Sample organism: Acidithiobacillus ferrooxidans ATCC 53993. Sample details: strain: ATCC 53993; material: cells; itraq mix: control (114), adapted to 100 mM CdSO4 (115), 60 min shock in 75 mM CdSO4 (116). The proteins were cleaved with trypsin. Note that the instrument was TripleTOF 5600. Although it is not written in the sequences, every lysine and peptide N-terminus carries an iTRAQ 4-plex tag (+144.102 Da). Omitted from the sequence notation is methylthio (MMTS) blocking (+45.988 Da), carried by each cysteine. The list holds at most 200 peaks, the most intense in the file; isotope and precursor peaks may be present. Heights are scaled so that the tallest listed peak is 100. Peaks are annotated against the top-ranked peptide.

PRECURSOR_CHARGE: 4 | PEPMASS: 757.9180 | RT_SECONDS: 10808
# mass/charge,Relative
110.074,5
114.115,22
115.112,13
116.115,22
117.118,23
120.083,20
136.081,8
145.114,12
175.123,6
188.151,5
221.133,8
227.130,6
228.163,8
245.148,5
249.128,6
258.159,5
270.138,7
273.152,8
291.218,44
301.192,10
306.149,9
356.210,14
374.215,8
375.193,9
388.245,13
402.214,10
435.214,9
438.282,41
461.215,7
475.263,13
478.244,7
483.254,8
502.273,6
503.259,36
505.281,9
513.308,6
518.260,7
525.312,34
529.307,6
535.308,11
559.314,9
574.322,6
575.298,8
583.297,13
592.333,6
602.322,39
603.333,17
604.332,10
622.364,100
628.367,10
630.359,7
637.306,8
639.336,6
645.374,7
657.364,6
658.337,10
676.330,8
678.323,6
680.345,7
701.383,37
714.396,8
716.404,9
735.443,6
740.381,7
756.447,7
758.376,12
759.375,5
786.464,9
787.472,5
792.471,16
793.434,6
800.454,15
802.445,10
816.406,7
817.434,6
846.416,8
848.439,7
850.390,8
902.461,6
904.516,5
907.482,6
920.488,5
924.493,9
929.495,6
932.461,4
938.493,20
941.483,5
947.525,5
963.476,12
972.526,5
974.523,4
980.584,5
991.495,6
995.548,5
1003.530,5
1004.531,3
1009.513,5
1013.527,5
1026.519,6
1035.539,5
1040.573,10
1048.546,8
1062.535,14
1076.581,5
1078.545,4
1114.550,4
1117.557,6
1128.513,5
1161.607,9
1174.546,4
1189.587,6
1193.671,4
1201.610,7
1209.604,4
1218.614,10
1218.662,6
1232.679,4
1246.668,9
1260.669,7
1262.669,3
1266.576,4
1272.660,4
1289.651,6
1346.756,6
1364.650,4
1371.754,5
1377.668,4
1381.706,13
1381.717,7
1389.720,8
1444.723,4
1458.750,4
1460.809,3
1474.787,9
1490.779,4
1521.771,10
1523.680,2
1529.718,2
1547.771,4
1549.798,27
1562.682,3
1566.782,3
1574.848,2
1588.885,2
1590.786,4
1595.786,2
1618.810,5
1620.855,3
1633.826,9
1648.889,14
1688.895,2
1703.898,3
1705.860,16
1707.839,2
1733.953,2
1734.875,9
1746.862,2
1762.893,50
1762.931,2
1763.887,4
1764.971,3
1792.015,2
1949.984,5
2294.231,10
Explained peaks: y1 at 291.22, y2 at 438.28, y3 at 525.31, y4 at 622.36, y5 at 735.44, y6 at 792.47, y8 at 1040.57, b3 at 374.22, b4 at 503.26, b5 at 602.32, b6 at 701.38, b7 at 800.45, b8 at 947.53, b9 at 1062.54, b10 at 1218.66, b11 at 1381.72, b13 at 1549.80, b14 at 1648.89, b15 at 1705.86, b16 at 1762.89, b17 2+ at 938.49, b21 at 2294.23, b3-H2O at 356.21, b10-NH3 at 1201.61, b15-NH3 at 1688.90, b17-H2O 2+ at 929.50, a1 at 188.15, a4 at 475.26, F immonium at 120.08, tag reporter at 114.12, tag reporter at 115.11, tag reporter at 116.12, tag reporter at 117.12, b16 M+1 at 1763.89
ID: AGTEVVVFDRYPAVGGLLTFGIPSFK, probability 0.99
Modifications: only the fixed ones | Molecular formula: C138[13C]6H222N32[15N]2O37 | Monoisotopic mass: 3027.6677 Da | Precursor mass error: -8.2 ppm | Explained intensity: 46% | Bonds covered: 21 of 25 | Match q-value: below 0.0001 | Observed mass: 3027.643 Da